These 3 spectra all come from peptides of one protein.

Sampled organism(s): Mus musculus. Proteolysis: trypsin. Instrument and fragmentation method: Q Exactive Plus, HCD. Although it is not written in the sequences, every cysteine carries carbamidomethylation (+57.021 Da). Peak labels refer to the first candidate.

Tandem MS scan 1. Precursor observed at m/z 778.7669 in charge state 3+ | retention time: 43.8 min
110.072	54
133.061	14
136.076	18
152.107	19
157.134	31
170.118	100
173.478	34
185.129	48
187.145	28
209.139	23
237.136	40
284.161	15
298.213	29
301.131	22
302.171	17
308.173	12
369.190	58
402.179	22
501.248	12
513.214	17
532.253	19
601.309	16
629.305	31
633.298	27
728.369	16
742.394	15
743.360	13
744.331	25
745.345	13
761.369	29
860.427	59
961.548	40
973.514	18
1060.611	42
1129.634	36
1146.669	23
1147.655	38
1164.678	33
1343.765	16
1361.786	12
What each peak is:
mz,ion
133.061,y1 +N
369.190,y3 +HV
532.253,y4 +Y
633.298,y5 +T
761.369,y6 +Q
860.427,y7 +V
973.514,y8 +I
185.129,b2 +LA
298.213,b3 +I
961.548,b9
1060.611,b10 +V
1147.655,b11 +S
1361.786,b12 +K[hydroxyisobutyryl]
744.331,y6-NH3
1129.634,b11-H2O
1343.765,b12-H2O
157.134,a2
209.139,int HV-CO
237.136,int HV
284.161,int SK[hydroxyisobutyryl]-H2O
301.131,int YH
302.171,int SK[hydroxyisobutyryl]
308.173,int GIH
402.179,int TYH
501.248,int TYHV
110.072,imm(H)
136.076,imm(Y)
Top candidate: LAILGIHNEVSK[hydroxyisobutyryl]IVQTYHVN
Confidence: strong
Other possibilities: none

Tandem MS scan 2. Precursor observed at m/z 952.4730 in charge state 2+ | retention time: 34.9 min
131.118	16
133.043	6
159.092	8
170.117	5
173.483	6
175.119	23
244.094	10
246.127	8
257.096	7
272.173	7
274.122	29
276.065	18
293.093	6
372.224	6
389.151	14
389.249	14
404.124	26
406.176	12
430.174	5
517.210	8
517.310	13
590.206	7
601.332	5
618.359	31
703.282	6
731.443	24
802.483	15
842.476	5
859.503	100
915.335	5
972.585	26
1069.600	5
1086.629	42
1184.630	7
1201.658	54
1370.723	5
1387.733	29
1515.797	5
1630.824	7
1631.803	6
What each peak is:
mz,ion
175.119,y1 +R
389.249,y2 +K[hydroxyisobutyryl]
517.310,y3 +Q
618.359,y4 +T
731.443,y5 +L
802.483,y6 +A
859.503,y7 +G
972.585,y8 +L
1086.629,y9 +N
1201.658,y10 +D
601.332,y10^2+
1387.733,y11 +W
1515.797,y12 +Q
1630.824,y13 +D
274.122,b2 +IC
389.151,b3 +D
517.210,b4 +Q
372.224,y2-NH3
842.476,y7-NH3
1069.600,y9-NH3
1184.630,y10-NH3
915.335,b7-NH3
246.127,a2
244.094,int DQ
276.065,int CD
404.124,int CDQ
430.174,int DQW
590.206,int CDQW
133.043,imm(C(cam))
159.092,imm(W)
Top candidate: ICDQWDNLGALTQK[hydroxyisobutyryl]R
Confidence: strong
Other possibilities: none

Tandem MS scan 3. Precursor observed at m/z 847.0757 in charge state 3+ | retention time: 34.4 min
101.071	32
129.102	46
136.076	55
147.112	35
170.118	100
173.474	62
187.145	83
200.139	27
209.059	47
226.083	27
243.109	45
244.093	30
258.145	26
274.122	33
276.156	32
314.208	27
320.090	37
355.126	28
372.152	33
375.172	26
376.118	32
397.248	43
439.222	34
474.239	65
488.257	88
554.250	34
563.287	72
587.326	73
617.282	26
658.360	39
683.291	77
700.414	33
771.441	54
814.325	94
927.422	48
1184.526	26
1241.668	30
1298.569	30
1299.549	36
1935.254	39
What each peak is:
mz,ion
147.112,y1 +K
276.156,y2 +E
439.222,y3 +Y
554.250,y4 +D
683.291,y5 +E
814.325,y6 +M
927.422,y7 +L
1184.526,y9 +EQ
1298.569,y10 +N
274.122,b2 +IC
488.257,b3 +K[hydroxyisobutyryl]
587.326,b4 +V
700.414,b5 +L
771.441,b6 +A
1241.668,b10
129.102,y1-H2O
258.145,y2-H2O
226.083,int EN-H2O
243.109,int NQ
244.093,int EN
314.208,int K[hydroxyisobutyryl]V
372.152,int NQE
375.172,int CK[hydroxyisobutyryl]
376.118,int MED
474.239,int CK[hydroxyisobutyryl]V
101.071,imm(Q)
136.076,imm(Y)
Top candidate: ICK[hydroxyisobutyryl]VLAVNQENEQLMEDYEK
Confidence: strong
Other possibilities: none

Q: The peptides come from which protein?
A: Alpha-actinin-1 (Actn1, Q7TPR4).

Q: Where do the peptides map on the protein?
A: ICKVLAVNQENEQLMEDYEK (262-281), ICDQWDNLGALTQKR (479-493), LAILGIHNEVSKIVQTYHVN (566-585).

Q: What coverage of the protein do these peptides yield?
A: 55 of 892 residues (6%).